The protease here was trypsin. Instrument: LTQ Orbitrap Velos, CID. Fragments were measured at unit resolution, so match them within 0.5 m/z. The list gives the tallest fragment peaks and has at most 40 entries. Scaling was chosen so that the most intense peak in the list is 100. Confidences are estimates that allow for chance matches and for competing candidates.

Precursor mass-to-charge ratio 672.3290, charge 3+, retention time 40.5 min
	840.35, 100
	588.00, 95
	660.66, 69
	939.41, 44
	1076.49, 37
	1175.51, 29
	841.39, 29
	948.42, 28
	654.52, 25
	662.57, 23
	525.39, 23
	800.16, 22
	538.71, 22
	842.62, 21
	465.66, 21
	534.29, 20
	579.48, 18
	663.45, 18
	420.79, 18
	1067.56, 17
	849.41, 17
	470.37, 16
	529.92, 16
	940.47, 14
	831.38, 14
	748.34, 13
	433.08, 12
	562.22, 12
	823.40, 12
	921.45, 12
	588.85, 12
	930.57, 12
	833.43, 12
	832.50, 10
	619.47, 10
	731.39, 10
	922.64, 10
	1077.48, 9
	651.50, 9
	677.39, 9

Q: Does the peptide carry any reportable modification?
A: No reportable modification.

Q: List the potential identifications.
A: LGYGANTATVQVYDETGQK
Est. probability: 99%

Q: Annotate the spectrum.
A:
433.08: y(4)
562.22: y(5)
840.35: y(7)
420.79: y(7)++
939.41: y(8)
470.37: y(8)++
1067.56: y(9)
534.29: y(9)++
748.34: b(8)
849.41: b(9)
948.42: b(10)
1076.49: b(11)
538.71: b(11)++
1175.51: b(12)
588.00: b(12)++
921.45: y(8)-H2O
525.39: y(9)-H2O++
831.38: b(9)-H2O
465.66: b(10)-H2O++
529.92: b(11)-H2O++
579.48: b(12)-H2O++
660.66: b(13)-H2O++ or y(12)-H2O++
677.39: b(7) or y(6)
940.47: y(8) isotope
1077.48: b(11) isotope